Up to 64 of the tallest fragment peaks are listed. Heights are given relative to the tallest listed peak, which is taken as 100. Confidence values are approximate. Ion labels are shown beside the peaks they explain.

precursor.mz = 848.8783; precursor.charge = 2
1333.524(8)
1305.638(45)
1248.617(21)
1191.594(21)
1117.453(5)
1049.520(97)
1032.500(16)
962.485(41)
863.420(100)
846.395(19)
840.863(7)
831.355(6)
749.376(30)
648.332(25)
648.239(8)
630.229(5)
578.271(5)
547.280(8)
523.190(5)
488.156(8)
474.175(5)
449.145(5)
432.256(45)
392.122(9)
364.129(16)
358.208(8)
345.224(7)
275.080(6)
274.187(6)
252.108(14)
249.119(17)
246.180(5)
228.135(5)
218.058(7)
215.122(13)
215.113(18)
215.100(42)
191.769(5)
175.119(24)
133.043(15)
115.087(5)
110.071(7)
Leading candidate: no confident match
Observed mass: 1695.742 Da

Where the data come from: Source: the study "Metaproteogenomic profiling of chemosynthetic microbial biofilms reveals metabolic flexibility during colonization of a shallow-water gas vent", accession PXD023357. Experimental condition: organism: microbial mat metagenome (Epsilon- and Gammaproteobacteria); material: filamentous microbial biofilm; setting: shallow-water marine gas vent, about 3 m depth; extract: total protein, Laemmli buffer and urea, in-gel trypsin digest; method: label-free nanoLC-MS/MS, C18, Q Exactive HF, data-dependent acquisition. The digest was prepared with trypsin.